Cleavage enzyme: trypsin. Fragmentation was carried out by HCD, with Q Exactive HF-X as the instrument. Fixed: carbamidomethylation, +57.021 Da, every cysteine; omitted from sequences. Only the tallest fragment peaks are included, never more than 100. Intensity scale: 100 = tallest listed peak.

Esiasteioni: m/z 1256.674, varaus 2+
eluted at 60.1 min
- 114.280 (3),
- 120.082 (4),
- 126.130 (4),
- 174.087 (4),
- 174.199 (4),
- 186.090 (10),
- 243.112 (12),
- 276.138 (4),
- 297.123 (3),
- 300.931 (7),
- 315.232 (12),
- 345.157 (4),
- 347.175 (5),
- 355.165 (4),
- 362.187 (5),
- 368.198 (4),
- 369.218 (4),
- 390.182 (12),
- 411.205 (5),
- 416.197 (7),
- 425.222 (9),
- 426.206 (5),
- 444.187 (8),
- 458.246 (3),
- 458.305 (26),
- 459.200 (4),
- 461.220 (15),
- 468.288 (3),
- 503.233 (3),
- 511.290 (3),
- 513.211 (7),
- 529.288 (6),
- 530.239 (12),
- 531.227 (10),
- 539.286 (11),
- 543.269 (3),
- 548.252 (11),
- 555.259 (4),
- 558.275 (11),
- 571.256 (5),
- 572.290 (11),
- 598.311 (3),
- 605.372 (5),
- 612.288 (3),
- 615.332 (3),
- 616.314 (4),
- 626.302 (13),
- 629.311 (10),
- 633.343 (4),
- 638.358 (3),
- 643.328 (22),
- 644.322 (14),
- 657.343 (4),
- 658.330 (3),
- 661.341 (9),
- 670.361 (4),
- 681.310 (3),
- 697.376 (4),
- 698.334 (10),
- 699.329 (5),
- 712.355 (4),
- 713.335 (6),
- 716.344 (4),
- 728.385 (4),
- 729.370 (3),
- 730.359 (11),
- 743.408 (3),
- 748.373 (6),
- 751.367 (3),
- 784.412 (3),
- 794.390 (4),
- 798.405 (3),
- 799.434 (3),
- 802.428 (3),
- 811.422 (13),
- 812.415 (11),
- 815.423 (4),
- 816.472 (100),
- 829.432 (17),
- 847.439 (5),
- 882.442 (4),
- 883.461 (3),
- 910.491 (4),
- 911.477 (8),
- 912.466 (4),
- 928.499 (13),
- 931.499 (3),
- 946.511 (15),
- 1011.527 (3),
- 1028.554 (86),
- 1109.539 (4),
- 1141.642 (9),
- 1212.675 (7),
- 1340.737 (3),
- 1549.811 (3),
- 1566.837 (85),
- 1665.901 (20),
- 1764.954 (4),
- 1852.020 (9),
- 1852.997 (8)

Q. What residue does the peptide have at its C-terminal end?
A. Lysine [K].

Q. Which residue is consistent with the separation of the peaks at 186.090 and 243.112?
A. The difference is 57.022, which corresponds to glycine (G), residue mass 57.021.

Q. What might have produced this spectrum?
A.
#1 NAGFASISVVPEQAIPDPNFPTIK: 99%

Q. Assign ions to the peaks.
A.
m/z 120.082: imm F
m/z 186.090: b2
m/z 243.112: b3
m/z 276.138: AGF internal
m/z 347.175: AGFA internal
m/z 355.165: PEQ internal
m/z 362.187: a4
m/z 390.182: b4
m/z 426.206: PEQA internal
m/z 444.187: b5-NH3
m/z 458.305: y4
m/z 461.220: b5
m/z 530.239: b6-H2O
m/z 531.227: b6-NH3
m/z 539.286: PEQAI internal
m/z 548.252: b6
m/z 571.256: PDPNF internal
m/z 605.372: y5
m/z 633.343: a7
m/z 643.328: b7-H2O
m/z 661.341: b7
m/z 670.361: PNFPTI internal
m/z 730.359: b8-H2O
m/z 748.373: b8
m/z 799.434: y7-NH3
m/z 816.472: y7
m/z 829.432: b9-H2O
m/z 847.439: b9
m/z 928.499: b10-H2O
m/z 931.499: y8
m/z 946.511: b10
m/z 1011.527: y9-NH3
m/z 1028.554: y9
m/z 1141.642: y10
m/z 1212.675: y11
m/z 1340.737: y12
m/z 1549.811: y14-NH3
m/z 1566.837: y14
m/z 1665.901: y15
m/z 1764.954: y16
m/z 1852.020: y17

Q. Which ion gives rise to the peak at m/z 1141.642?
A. The ion at m/z 1141.642 is y10, corresponding to the last 10 residues (IPDPNFPTIK), charge 1+.

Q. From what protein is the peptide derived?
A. Phosphoglucomutase (RAK27_08770, A0AAW9K4Y3, Carnobacterium maltaromaticum), residues 253 to 276.